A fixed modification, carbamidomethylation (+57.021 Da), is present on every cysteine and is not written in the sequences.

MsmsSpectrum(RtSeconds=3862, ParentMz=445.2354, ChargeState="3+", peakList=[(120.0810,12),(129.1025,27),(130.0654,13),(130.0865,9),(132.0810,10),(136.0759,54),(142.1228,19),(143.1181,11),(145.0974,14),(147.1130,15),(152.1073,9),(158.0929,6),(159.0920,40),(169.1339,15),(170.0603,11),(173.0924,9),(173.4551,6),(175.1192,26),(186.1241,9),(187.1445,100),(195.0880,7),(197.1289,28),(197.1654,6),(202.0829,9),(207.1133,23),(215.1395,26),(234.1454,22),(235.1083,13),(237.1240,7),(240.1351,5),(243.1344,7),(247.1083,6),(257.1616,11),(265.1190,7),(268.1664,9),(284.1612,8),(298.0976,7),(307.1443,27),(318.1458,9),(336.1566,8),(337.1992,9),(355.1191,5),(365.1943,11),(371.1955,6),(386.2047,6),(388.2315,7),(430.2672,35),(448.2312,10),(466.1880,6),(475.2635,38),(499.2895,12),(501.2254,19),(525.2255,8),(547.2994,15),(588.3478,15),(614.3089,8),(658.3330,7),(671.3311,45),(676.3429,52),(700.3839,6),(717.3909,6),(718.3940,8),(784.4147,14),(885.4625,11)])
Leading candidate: LTAYTIGLGHCK - 0.99
Formula: C59H96N16O17S; Theoretical neutral mass: 1332.6860 Da; Precursor mass error: -1.2 ppm; Bonds covered: 8 of 11; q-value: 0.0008; Protein: Flavodoxin-like domain-containing protein (HMPREF0397_1702, D5RER7); Residues: 42-53; Order taken from the database: L1-T2, A3-Y4, G9-H10
Peak labels:
  147.1130 y1
  307.1443 y2
  501.2254 y4
  614.3089 y5
  671.3311 y6
  784.4147 y7
  885.4625 y8
  215.1395 b2
  129.1025 y1-18
  130.0865 y1-17
  197.1289 b2-18
  268.1664 b3-18
  187.1445 a2
  318.1458 internal TAY-18
  336.1566 internal TAY
  355.1191 internal GHC
  365.1943 internal GLGH
  136.0759 Y immonium

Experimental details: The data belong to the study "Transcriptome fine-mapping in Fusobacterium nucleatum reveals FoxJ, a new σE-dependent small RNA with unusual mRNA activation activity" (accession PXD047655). Biological source: Fusobacterium nucleatum subsp. nucleatum ATCC 23726. Proteolytic enzyme: trypsin. Which instrument and fragmentation? Orbitrap Fusion and HCD.